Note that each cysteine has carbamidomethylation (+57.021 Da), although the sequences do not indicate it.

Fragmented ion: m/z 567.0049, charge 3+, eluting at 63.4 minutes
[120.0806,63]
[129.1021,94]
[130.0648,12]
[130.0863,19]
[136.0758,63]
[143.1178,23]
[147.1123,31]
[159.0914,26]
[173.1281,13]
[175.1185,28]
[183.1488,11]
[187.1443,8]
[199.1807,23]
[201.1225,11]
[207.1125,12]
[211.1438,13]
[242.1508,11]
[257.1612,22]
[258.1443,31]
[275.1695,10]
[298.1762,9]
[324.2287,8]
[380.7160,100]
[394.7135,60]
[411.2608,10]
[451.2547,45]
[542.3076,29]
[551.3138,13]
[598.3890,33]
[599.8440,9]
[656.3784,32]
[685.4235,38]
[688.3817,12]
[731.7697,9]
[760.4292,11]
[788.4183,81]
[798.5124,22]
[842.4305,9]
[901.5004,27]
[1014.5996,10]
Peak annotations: imm(F) (120.0806), y1-H2O (129.1021), y1-NH3 (130.0863), imm(Y) (136.0758), y1 (147.1123), internal IS-CO (173.1281), internal PL-CO (183.1488), internal IS (201.1225), a2 (207.1125), internal PL (211.1438), internal IQ (242.1508), y2-H2O (257.1612), y2-NH3 (258.1443), y2 (275.1695), internal ISP (298.1762), internal PLI (324.2287), b6²⁺ (394.7135), internal LISP (411.2608), b7²⁺ (451.2547), b9-H2O²⁺ (542.3076), b9²⁺ (551.3138), y5 (598.3890), b10²⁺ (599.8440), b11²⁺ (656.3784), y6 (685.4235), b6 (788.4183), y7 (798.5124), b7 (901.5004), b8 (1014.5996)
Putative peptide: AYIRFHLISPLIQK - confident, 99%
Molecular formula: C82H131N21O18
Calculated monoisotopic mass: 1697.9981 Da
Bonds covered: 8 of 13
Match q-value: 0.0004
Protein match: Nardilysin (Nrdc, Q8BHG1)
Position in protein: 715-728
Protein's organism: Mus musculus
Stretches of unproven order: A1-H6

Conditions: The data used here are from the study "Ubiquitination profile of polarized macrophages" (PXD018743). Derived from Mus musculus. Sample details: material: macrophages; treatment: lipopolysaccharide; extract: K-ε-GG ubiquitin remnant peptide enrichment. Proteins were digested with trypsin. Run on Q Exactive, fragmented with HCD.